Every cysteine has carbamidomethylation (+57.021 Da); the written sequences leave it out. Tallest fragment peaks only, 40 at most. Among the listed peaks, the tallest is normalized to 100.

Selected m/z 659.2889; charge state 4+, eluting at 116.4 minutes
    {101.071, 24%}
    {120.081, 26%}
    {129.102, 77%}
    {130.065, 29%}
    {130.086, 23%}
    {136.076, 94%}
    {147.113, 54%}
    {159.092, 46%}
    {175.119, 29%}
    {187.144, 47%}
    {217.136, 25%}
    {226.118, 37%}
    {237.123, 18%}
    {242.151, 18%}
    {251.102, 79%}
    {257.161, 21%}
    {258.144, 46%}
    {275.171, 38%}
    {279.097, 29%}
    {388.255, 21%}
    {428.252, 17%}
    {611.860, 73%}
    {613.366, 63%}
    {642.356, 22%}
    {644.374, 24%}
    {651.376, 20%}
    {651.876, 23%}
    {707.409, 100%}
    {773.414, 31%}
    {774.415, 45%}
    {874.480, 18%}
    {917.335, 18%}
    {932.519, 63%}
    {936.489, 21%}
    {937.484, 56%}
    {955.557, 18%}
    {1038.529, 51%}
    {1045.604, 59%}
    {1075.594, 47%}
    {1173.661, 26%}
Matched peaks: 147.113 is y1+ +K | 917.335 is b7+ | 129.102 is y1-H2O+ | 130.086 is y1-NH3+ | 258.144 is y2-H2O+ | 159.092 is imm W
Top hit: KPDCDDWESGLNAM(+15.99)ECALHLEK (confidence 60%) or none of these (confidence 40%)
Neutral mass: 2633.126 Da

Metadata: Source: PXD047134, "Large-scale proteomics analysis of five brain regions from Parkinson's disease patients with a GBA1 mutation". organism=Homo sapiens. Recorded for this sample: material: brain tissue; clinical group: idiopathic Parkinson's disease. Digested with trypsin. The instrument was Q Exactive HF, and the fragmentation method was HCD.